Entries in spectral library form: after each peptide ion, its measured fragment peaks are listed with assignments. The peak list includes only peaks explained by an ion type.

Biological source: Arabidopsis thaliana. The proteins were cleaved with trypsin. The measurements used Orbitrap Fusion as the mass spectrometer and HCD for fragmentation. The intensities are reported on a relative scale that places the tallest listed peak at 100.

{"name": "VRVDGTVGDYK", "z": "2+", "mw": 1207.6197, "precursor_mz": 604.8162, "peak_mz": [129.10,130.09,136.08,147.11,239.15,256.18,272.12,292.17,310.18,470.27,482.22,610.33,628.34,699.41,727.41,739.36,784.42,882.44,899.46,1062.52], "rel": [51,27,39,46,12,5,4,9,100,27,9,5,9,5,7,5,5,2,68,3], "ann": ["y1-H2O","y1-NH3","Y immonium","y1","b2-NH3","b2","int. VDG","y2-H2O","y2","b4","y4","b6-H2O","b6","a7","b7","y7","b8","b9-NH3","b9","b10"]}
Assignment confidence: 0.99